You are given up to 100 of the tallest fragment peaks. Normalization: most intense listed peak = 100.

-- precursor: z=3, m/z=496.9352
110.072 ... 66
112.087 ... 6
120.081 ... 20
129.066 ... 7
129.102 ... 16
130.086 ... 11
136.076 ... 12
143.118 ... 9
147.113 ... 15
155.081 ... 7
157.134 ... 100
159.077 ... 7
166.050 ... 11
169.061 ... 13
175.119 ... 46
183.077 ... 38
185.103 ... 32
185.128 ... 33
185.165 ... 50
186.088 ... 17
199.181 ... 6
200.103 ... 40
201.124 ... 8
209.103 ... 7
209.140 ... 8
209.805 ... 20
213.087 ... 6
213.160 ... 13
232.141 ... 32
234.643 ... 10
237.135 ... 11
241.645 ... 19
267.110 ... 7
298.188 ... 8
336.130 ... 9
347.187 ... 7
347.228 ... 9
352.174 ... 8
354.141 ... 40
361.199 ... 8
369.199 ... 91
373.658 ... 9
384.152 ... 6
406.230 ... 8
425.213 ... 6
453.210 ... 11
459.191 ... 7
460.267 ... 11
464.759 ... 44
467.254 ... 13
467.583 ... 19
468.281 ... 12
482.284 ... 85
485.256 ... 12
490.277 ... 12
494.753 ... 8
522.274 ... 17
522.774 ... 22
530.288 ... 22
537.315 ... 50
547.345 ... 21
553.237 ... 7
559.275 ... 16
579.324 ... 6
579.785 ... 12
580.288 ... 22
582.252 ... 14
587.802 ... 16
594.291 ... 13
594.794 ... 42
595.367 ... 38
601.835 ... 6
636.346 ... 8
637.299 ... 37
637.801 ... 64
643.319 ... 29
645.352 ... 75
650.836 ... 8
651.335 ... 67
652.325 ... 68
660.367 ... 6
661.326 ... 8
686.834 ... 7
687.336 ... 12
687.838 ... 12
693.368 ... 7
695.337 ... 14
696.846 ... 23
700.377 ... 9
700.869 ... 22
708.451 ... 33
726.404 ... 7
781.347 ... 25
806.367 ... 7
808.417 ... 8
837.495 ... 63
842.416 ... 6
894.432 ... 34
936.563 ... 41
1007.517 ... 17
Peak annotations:
- 175.119: y1+ +R
- 232.141: y2+ +G
- 369.199: y3+ +H
- 185.103: y3++
- 482.284: y4+ +I
- 241.645: y4++
- 595.367: y5+ +L
- 298.188: y5++
- 708.451: y6+ +L
- 837.495: y7+ +E
- 936.563: y8+ +V
- 537.315: y9++ +H
- 601.835: y10++ +E
- 645.352: y11++ +S
- 200.103: b2+ +AQ
- 553.237: b5+ +SEH
- 781.347: b7+ +VE
- 894.432: b8+ +L
- 1007.517: b9+ +L
- 352.174: y3-NH3+
- 460.267: y8-NH3++
- 636.346: y11-H2O++
- 700.377: y12-H2O++
- 700.869: y12-NH3++
- 183.077: b2-NH3+
- 209.140: internal HV-CO
- 237.135: internal HV
- 267.110: internal EH
- 336.130: internal SEH-H2O
- 354.141: internal SEH
- 453.210: internal SEHV
- 110.072: Imm-H
- 112.087: Imm-R-NH3
Likeliest peptide: AQSEHVELLIHGR (prob. 0.99)
Chemical formula: C64H105N21O20
Calculated monoisotopic mass: 1487.7845 Da
Precursor error: -0.5 ppm
Matched intensity: 46%
Backbone bonds with an ion: 11 of 12
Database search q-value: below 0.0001

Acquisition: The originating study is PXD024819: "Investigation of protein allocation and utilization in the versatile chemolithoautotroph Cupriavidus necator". Sampled organism(s): Cupriavidus necator H16. Conditions of this sample: strain: H16 (DSM 428); genome: GCA_000009285.2; material: whole cells; setting: chemostat steady state; medium: minimal medium, ammonium limitation (fructose carbon source); dilution rate: 0.20 per hour. Proteins were digested with trypsin. For these measurements the instrument was Q Exactive HF and fragmentation was done by HCD.